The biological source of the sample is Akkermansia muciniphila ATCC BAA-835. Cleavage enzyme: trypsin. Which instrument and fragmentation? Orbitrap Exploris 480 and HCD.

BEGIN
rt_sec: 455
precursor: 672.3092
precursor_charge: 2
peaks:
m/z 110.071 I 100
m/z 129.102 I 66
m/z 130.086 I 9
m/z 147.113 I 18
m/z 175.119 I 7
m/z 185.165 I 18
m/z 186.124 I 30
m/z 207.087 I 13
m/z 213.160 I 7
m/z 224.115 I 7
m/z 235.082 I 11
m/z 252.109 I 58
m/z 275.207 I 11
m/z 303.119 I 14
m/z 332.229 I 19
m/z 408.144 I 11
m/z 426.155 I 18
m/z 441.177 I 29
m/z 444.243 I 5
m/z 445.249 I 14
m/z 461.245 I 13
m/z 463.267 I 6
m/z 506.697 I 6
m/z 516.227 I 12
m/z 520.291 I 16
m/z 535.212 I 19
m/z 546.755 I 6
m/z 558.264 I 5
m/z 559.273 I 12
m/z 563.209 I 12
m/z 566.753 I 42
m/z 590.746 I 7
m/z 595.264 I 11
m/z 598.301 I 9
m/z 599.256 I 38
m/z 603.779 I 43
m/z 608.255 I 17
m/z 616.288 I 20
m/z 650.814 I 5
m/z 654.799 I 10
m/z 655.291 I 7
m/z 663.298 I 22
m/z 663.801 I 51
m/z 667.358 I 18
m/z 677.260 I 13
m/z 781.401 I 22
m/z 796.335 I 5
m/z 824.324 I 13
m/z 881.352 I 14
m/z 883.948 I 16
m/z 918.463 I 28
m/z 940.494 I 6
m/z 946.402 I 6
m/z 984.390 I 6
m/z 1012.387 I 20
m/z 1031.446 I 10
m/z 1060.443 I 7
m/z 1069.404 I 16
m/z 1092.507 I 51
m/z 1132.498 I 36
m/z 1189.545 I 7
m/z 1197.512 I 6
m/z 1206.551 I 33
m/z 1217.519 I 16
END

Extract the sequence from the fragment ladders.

The precursor sits at m/z 672.3092 with charge 2+, so the neutral mass is 1342.604 Da.

y ladder, starting at 19.018 for water plus a proton, read from the C-terminus:
y1 147.113: +128.095 = K
y2 275.207: +128.094 = K
y3 332.229: +57.022 = G
y4 463.267: +131.038 = M
y5 520.291: +57.024 = G
y6 667.358: +147.067 = F
y7 781.401: +114.043 = N
y8 918.463: +137.062 = H
y(n) 1092.507: +174.044 = a gap that fits A + C (order open)
y(n) 1206.551: +114.044 = N
Difference between MH+ and the last y ion: 137.06 = H

Stepping through the b ions from the N-terminus, beginning from a proton (1.007):
b2 252.109: +251.102 = a gap that fits H + N (order open)
b(n) 426.155: +174.046 = a gap that fits A + C, or S + S (order open)
b(n) 563.209: +137.054 = H
b(n) 677.260: +114.051 = N
b(n) 824.324: +147.064 = F
b(n) 881.352: +57.028 = G
b(n) 1012.387: +131.035 = M
b(n) 1069.404: +57.017 = G
b(n) 1197.512: +128.108 = K
MH+ less water exceeds the last b ion by 128.09, corresponding to K

That gives HN<gap 174.046>HNFGMGKK; these steps do not settle the rest.

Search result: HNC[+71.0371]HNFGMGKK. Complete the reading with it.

C[+71.0371] weighs 174.046, for the gap of 174.046.
The whole peptide comes to 1342.602 Da, against 1342.604 measured.

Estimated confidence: 90%
Ion assignments: 110.071 = H immonium, 129.102 = y1-18, 130.086 = y1-17, 147.113 = y1, 186.124 = GK internal, 224.115 = a2, 235.082 = b2-17, 252.109 = b2, 275.207 = y2, 332.229 = y3, 408.144 = b3-18, 426.155 = b3, 441.177 = b7^2, 463.267 = y4, 506.697 = b8^2, 520.291 = y5, 535.212 = b9^2, 546.755 = y9^2, 563.209 = b4, 590.746 = b10-17^2, 595.264 = y10-17^2, 599.256 = b10^2, 603.779 = y10^2, 663.298 = parent-18^2, 663.801 = parent-17^2, 667.358 = y6, 677.260 = b5, 781.401 = y7, 796.335 = a6, 824.324 = b6, 881.352 = b7, 918.463 = y8, 984.390 = a8, 1012.387 = b8, 1069.404 = b9, 1092.507 = y9, 1197.512 = b10, 1206.551 = y10